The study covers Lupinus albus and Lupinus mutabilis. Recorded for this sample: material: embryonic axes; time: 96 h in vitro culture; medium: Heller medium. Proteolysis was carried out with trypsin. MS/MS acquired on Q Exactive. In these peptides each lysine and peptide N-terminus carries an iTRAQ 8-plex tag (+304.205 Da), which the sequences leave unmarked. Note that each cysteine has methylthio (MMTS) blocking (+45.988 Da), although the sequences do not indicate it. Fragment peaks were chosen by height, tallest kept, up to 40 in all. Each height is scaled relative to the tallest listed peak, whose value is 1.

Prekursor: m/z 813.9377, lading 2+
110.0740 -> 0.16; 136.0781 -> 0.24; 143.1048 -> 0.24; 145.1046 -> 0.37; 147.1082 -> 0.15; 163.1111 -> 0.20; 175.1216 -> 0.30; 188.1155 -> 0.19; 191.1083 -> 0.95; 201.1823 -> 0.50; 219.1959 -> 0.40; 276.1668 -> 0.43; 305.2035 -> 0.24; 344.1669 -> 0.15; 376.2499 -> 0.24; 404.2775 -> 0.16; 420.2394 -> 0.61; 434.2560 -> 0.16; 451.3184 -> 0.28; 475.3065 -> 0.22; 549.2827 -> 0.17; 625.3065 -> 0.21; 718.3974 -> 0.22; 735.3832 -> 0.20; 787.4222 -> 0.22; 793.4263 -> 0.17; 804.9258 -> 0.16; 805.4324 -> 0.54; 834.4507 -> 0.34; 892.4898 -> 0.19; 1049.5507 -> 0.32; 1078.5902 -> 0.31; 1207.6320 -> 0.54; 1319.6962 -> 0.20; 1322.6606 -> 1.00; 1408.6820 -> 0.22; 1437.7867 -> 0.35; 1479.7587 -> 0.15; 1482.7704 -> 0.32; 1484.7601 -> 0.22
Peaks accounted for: {"175.1216": "y_1", "276.1668": "y_2", "793.4263": "y_6", "892.4898": "y_7", "1078.5902": "y_9", "1207.6320": "y_10", "420.2394": "b_1", "549.2827": "b_2", "735.3832": "b_4", "834.4507": "b_5", "804.9258": "precursor-H2O++"}
Call: DESVVLQFETR
Match confidence: 99%
PTMs: only the fixed ones | Elemental formula: C64[13C]7H115N18[15N]O24 | Calculated mass: 1625.8568 Da | Error: +2.5 ppm | Explained intensity: 28% | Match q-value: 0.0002 | Order not shown by the fragments: S3-V4, L6-E9